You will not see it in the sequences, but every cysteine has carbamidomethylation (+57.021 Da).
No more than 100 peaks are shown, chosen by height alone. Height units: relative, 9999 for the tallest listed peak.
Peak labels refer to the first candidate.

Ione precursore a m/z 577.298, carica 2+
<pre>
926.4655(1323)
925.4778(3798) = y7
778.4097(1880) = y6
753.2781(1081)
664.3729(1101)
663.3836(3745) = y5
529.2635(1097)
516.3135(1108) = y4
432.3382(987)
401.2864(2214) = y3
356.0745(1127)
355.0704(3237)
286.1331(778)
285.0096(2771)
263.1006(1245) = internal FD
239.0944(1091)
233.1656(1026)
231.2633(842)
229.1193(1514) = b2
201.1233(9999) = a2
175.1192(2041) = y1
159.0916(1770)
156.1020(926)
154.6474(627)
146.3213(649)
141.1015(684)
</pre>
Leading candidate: DIFDFDLIR - 0.99
Explained intensity: 57%
Backbone bonds with an ion: 6 of 8
Protein match: Phosphoglucomutase (MMYC01_201045, A0A175WD44)
Protein positions: 192-200
Organism: Madurella mycetomatis

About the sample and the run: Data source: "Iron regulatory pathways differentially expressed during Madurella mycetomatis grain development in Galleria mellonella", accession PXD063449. The biological source of the sample is Madurella mycetomatis. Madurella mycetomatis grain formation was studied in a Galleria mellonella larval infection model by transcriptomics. Conditions of this sample: strain: MM55; material: mycelia; treatment: iron limitation; time: 7 days; medium: iron-deplete yeast nitrogen base with glucose and glutamine, pH 6.5; extract: SDS lysate, FASP tryptic digest. Protease: trypsin. Measured on Q Exactive (HCD).